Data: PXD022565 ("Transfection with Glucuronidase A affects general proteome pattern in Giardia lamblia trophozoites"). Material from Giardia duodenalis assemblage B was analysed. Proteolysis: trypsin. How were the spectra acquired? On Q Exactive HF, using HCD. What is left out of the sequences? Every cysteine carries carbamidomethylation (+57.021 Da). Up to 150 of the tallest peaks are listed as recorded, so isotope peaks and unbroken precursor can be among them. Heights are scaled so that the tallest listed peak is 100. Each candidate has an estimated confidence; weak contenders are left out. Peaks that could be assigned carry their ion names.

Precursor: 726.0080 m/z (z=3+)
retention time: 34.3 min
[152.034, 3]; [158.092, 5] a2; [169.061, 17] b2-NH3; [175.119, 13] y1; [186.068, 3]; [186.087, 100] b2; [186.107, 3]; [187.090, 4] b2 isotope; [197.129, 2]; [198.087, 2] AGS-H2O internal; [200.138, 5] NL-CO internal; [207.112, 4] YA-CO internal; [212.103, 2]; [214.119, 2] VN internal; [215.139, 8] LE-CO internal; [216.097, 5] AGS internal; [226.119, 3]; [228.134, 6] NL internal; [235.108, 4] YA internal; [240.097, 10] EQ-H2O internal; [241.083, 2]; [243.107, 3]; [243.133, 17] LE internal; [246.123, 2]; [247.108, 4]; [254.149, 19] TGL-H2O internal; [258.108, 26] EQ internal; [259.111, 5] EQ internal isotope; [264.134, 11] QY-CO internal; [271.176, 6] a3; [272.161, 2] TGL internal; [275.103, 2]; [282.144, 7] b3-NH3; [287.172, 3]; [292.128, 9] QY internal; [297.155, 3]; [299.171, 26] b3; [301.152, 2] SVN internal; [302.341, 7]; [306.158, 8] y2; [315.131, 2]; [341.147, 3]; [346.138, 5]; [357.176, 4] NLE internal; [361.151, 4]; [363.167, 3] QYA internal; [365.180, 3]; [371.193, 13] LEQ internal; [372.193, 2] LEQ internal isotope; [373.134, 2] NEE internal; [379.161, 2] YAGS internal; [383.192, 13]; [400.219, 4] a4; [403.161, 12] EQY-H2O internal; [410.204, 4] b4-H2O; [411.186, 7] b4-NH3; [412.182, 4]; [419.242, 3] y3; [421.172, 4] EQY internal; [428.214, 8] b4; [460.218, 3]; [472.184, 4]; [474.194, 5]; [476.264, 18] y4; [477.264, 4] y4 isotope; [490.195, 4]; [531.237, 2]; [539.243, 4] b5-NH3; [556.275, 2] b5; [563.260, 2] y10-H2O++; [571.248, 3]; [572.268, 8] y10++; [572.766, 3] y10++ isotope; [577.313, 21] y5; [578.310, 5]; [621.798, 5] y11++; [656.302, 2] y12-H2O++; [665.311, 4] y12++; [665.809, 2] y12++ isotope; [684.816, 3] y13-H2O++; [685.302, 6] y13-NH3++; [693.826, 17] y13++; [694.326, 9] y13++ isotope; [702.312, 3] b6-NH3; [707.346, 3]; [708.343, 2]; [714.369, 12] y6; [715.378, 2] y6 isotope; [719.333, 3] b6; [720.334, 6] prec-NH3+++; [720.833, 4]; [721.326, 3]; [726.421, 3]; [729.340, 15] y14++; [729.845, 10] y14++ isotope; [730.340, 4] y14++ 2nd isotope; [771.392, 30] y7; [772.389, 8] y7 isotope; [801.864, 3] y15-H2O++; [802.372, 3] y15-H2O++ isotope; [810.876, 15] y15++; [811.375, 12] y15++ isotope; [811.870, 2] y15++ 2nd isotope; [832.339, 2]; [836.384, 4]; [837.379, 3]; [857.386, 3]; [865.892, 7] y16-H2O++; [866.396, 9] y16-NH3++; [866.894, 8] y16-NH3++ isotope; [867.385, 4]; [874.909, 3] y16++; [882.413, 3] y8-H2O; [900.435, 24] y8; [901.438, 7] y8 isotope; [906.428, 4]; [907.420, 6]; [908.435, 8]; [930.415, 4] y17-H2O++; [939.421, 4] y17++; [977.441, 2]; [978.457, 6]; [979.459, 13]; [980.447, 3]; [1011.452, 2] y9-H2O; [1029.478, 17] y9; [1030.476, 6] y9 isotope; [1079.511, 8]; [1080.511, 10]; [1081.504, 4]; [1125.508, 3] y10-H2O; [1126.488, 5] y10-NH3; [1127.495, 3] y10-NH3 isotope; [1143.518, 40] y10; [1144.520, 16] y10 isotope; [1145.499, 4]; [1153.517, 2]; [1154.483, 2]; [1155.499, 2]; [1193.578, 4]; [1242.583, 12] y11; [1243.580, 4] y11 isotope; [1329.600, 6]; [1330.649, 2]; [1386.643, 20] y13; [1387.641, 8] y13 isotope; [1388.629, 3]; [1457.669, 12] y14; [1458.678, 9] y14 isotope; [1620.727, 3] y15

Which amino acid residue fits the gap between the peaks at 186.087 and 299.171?
Between the peaks lies a gap of 113.084, matching leucine or isoleucine (L/I), for which the residue mass is 113.084.

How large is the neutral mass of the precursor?
From (m/z − 1.00728) × 3 we get 2175.002 Da.

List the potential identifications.
1. ANLEQYAGSVNEEGHTGLMR: 99%

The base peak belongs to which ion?
m/z 186.087 corresponds to b2, i.e. the first 2 residues (AN), charge 1+.

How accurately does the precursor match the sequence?
Computed m/z 726.0078, giving +0.3 ppm error.

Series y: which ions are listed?
y1, y2, y3, y4, y5, y6, y7, y8, y9, y10, y11, y12, y13, y14, y15, y16 and y17.

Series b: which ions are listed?
b2, b3, b4, b5 and b6.